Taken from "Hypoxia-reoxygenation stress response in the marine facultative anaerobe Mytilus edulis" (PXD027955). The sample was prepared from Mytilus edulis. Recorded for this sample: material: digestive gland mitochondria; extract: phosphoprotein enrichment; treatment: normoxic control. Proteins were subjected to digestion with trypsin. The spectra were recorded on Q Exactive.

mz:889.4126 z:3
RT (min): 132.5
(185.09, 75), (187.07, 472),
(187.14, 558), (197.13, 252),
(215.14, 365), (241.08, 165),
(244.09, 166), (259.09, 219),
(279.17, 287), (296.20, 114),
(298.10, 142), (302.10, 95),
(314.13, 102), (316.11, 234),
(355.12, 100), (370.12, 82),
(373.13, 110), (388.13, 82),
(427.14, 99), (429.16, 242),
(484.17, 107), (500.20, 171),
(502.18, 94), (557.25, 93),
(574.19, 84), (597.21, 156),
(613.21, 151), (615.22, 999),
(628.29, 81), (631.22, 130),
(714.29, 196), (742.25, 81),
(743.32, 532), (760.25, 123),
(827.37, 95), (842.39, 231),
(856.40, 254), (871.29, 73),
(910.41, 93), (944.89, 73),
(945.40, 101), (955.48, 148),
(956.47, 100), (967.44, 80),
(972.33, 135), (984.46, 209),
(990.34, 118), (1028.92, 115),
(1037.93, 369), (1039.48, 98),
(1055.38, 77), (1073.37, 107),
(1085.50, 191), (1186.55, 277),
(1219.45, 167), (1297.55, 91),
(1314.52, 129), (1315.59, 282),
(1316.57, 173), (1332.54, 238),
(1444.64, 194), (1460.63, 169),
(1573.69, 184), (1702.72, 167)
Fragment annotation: 279.17: y2, 187.07: b2, 244.09: b3, 373.13: b4, 502.18: b5, 631.22: b6, 760.25: b7, 990.34: b9, 1219.45: b11, 1332.54: b12, 1460.63: b13, 944.89: b17++, 1037.93: b19++, 355.12: b4-H2O, 484.17: b5-H2O, 613.21: b6-H2O, 742.25: b7-H2O, 871.29: b8-H2O, 972.33: b9-H2O, 1073.37: b10-H2O, 1314.52: b12-H2O, 1028.92: b19-H2O++, 298.10: int EGE-H2O, 302.10: int DAD, 314.13: int PSE, 316.11: int EGE, 370.12: int EEE-H2O, 388.13: int EEE, 429.16: int PSED, 615.22: int PSEDAD
Candidates, best first:
  GEGEEEEETTQLKPSEDADVITLF [99%]
Modified residues: none; Monoisotopic mass: 2665.2130 Da; Precursor mass error: +1.1 ppm; Bond coverage: 13 of 23; From protein: Translocon-associated protein subunit alpha (MEDL_60177, A0A8S3V1R7); Location: 49-72; Species: Mytilus edulis; Observed mass: 2665.216 Da; Cleavage: one end was not made by the enzyme; Residues the ladder does not order: G1-E2, E8-T9, T10-Q11, P14-D17, A18-D19, V20-T22, L23-F24